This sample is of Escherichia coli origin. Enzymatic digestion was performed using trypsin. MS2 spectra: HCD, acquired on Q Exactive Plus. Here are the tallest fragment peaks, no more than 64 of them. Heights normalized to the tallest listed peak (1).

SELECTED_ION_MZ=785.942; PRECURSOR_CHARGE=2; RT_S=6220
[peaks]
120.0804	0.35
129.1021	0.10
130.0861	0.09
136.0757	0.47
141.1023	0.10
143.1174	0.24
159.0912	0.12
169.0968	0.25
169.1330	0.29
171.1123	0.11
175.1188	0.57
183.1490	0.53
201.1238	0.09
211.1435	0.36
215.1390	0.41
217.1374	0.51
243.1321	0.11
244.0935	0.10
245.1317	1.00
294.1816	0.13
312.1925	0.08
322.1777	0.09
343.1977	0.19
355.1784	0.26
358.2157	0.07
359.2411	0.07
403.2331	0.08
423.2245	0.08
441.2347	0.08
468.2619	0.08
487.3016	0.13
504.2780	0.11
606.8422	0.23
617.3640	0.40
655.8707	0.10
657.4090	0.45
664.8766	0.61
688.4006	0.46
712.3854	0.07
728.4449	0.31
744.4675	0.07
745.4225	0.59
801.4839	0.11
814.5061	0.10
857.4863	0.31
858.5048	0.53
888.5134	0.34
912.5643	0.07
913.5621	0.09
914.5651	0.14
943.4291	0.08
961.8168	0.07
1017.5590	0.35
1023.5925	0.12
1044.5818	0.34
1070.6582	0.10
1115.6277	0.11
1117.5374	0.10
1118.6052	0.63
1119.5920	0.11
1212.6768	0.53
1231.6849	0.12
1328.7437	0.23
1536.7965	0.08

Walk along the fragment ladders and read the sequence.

With a charge of 2+, the precursor at m/z 785.942 amounts to 1569.869 Da as a neutral molecule.

y ladder as read from the C-terminus, with water plus a proton (19.018) as the base:
y1 175.1188: +156.1010 = R
y3 403.2331: +228.1143 = perhaps D + L/I, or E + V (order unknown)
y4 504.2780: +101.0449 = T
y5 617.3640: +113.0860 = L/I
y6 688.4006: +71.0366 = A
y7 801.4839: +113.0833 = L/I
y8 888.5134: +87.0295 = S
y9 1017.5590: +129.0456 = E
y10 1118.6052: +101.0462 = T
y11 1231.6849: +113.0797 = L/I
y12 1328.7437: +97.0588 = P
Last y -> MH+ (whole peptide): 242.13 = perhaps E + L/I, or K + N (order unknown)

Result: [gap 242.13]PLTESLALT[gap 228.1143]R, incomplete where a mass is shown. Read L as L or I.

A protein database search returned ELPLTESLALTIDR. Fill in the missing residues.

EL weighs 242.127, for the gap of 242.13.
ID weighs 228.111, for the gap of 228.1143.
The whole peptide comes to 1569.861 Da, against 1569.869 measured.

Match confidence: 0.90
Fragment ions:
y1 175.12
y3 403.23
y4 504.28
y5 617.36
y6 688.40
y7 801.48
y8 888.51
y9 1017.56
y10 1118.61
y11 1231.68
y12 1328.74
y12^2 664.88
b2 243.13
y12-H2O^2 655.87
b3-H2O 322.18
a2 215.14
a3 312.19
internal PLTE 441.23